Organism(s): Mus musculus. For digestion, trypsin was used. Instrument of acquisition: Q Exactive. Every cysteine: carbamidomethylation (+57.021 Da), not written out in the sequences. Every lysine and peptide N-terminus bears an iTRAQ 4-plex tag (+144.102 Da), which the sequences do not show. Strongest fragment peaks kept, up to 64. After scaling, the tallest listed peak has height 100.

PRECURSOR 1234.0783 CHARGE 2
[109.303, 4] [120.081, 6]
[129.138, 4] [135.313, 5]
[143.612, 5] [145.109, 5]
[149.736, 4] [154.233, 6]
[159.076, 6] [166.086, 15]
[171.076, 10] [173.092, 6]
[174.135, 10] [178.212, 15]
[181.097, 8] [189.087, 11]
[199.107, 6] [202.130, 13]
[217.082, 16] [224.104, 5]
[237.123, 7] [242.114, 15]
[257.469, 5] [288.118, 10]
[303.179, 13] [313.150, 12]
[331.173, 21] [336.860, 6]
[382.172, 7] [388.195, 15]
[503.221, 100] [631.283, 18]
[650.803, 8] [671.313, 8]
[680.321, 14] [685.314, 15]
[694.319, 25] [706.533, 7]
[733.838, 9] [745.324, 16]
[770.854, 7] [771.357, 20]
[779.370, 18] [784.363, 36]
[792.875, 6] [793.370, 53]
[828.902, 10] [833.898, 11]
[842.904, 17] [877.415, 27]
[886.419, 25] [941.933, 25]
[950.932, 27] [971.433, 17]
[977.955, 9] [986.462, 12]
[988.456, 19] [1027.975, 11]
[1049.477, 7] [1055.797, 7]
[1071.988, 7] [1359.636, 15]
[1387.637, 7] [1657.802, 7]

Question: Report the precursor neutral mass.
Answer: 2466.142 Da; that is (m/z − 1.00728) times 2.

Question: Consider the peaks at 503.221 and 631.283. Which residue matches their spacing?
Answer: Between the peaks lies a gap of 128.062, matching glutamine (Q), for which the residue mass is 128.059.

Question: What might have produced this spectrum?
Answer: GEGDQNSRPQSSPTVSEATSAAF [confident, 99%]

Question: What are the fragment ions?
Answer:
ion	m/z
imm. F	120.08
intact tag	145.11
SA internal	159.08
y1	166.09
TS-H2O internal	171.08
AT internal	173.09
a1	174.14
PT-H2O internal	181.10
TS internal	189.09
PT internal	199.11
b1	202.13
SE internal	217.08
y2	237.12
SEA internal	288.12
a2	303.18
PQS internal	313.15
b2	331.17
b3	388.20
b4	503.22
b5	631.28
b11^2+	650.80
b12-H2O^2+	685.31
b12^2+	694.32
b13-H2O^2+	733.84
b6	745.32
b14-H2O^2+	784.36
b14^2+	793.37
b15-H2O^2+	833.90
b15^2+	842.90
b16-H2O^2+	877.42
b16^2+	886.42
b17-H2O^2+	941.93
b17^2+	950.93
b8-NH3	971.43
b18-NH3^2+	977.96
b18^2+	986.46
b8	988.46
b19-H2O^2+	1027.98
b20-NH3^2+	1071.99
a12	1359.64
b12	1387.64

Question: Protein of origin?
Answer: Golgi-associated RAB2B interactor protein 3 (Garin3, Q5STT6), residues 214 to 236.

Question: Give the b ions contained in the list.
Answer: b1, b2, b3, b4, b5, b6, b8, b11, b12, b14, b15, b16, b17 and b18.

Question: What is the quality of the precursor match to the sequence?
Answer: The deviation from the calculated m/z of 1234.0763 is +1.6 ppm.